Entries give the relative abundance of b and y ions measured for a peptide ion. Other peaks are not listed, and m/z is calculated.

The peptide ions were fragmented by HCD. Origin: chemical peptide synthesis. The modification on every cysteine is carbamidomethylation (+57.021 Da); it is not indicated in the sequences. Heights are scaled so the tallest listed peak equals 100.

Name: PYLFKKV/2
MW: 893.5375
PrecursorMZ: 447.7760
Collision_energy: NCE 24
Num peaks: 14
118.086 8 y1
246.181 27 y2
261.123 65 b2
317.718 2 y5^2
374.207 22 b3
374.276 10 y3
389.237 65 b6^2
399.250 11 y6^2
521.276 5 b4
521.345 31 y4
634.429 100 y5
649.371 11 b5
777.466 7 b6
797.492 56 y6

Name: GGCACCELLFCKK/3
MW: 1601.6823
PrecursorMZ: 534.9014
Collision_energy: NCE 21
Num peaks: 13
115.050 8 b2
275.081 20 b3
346.118 4 b4
348.199 2 y5^2
404.741 1 y6^2
549.278 7 y8^2
582.307 4 y4
629.293 37 y9^2
664.812 100 y10^2
695.391 3 y5
744.827 36 y11^2
795.222 2 b7
908.306 1 b8

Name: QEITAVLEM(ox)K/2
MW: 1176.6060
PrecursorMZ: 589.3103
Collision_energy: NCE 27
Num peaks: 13
147.113 11 y1
258.108 52 b2
294.148 33 y2
371.193 22 b3
404.218 11 y7^2
423.191 26 y3
460.760 7 y8^2
536.275 89 y4
635.343 67 y5
706.380 70 y6
807.428 100 y7
920.512 56 y8
1049.555 11 y9

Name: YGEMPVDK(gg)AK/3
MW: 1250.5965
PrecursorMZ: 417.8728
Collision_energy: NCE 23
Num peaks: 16
147.113 3 y1
218.150 8 y2
221.092 5 b2
288.161 5 y4^2
350.135 22 b3
386.222 18 y6^2
451.742 6 y7^2
460.288 13 y3
481.175 35 b4
516.263 1 y8^2
544.774 3 y9^2
575.315 100 y4
578.228 37 b5
674.383 12 y5
677.296 3 b6
771.436 14 y6

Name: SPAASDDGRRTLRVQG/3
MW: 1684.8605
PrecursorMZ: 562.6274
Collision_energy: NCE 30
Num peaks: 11
185.092 56 b2
256.129 44 b3
327.166 22 b4
521.815 100 y9^2
529.225 22 b6
579.329 67 y10^2
644.252 22 b7
680.358 22 y12^2
715.877 33 y13^2
751.395 44 y14^2
805.922 11 b15^2

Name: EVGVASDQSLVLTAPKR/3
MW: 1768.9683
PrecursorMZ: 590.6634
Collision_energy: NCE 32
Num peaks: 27
175.119 20 y1
229.118 22 b2
286.140 23 b3
303.214 2 y2
343.221 4 y6^2
385.208 5 b4
392.756 2 y7^2
400.267 41 y3
449.298 2 y8^2
471.304 37 y4
492.814 4 y9^2
543.277 3 b6
556.843 12 y10^2
572.352 77 y5
614.356 16 y11^2
657.872 53 y12^2
685.436 100 y6
693.391 92 y13^2
742.925 6 y14^2
771.436 46 y15^2
784.504 71 y7
897.588 24 y8
984.620 34 y9
1112.679 6 y10
1227.706 5 y11
1314.738 3 y12
1385.775 2 y13

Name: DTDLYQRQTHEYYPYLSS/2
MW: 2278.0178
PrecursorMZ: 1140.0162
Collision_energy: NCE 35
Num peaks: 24
193.082 5 y2
217.082 2 b2
306.166 6 y3
332.109 17 b3
445.193 8 b4
469.229 3 y4
561.265 1 b9^2
566.282 40 y5
629.794 29 b10^2
694.315 100 b11^2
729.345 11 y6
775.847 68 b12^2
857.379 39 b13^2
892.409 6 y7
905.905 12 b14^2
987.437 8 b15^2
1020.474 4 b8
1043.979 2 b16^2
1087.495 1 b17^2
1121.522 10 b9
1258.581 5 b10
1259.558 4 y10
1387.624 6 b11
1550.687 2 b12

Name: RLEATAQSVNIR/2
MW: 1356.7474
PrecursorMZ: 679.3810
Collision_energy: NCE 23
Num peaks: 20
175.119 100 y1
270.192 15 b2
288.203 13 y2
399.235 76 b3
402.246 7 y3
429.227 15 b8^2
470.272 17 b4
535.783 17 b10^2
571.320 11 b5
588.346 7 y5
592.325 24 b11^2
642.357 9 b6
770.416 15 b7
857.448 9 b8
888.490 13 y8
956.516 15 b9
959.527 39 y9
1088.569 9 y10
1183.643 28 b11
1201.654 30 y11